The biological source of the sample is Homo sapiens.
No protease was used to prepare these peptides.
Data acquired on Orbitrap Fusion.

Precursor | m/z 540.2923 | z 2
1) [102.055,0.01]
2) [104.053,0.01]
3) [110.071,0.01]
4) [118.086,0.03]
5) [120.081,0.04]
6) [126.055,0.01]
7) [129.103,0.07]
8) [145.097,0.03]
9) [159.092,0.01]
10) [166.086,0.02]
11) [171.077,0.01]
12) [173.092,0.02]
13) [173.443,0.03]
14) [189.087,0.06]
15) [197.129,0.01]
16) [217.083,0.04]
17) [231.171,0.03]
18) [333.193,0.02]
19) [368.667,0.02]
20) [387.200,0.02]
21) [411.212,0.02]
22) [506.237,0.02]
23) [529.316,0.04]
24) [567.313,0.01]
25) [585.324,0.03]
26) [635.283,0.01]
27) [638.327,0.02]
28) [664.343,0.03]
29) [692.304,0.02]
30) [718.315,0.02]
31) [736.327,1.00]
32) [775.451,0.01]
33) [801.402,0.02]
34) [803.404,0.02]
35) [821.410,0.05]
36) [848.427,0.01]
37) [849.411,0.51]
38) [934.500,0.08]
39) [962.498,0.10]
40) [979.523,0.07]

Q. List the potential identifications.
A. TERSFDLLV
Confidence: secure, 99%

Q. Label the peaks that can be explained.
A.
- immonium E, 102.06
- y1, 118.09
- immonium F, 120.08
- y2, 231.17
- b6++, 368.67
- b3, 387.20
- internal-RSFD, 506.24
- b6-H2O, 718.32
- b6, 736.33
- b7, 849.41
- a8, 934.50
- b8, 962.50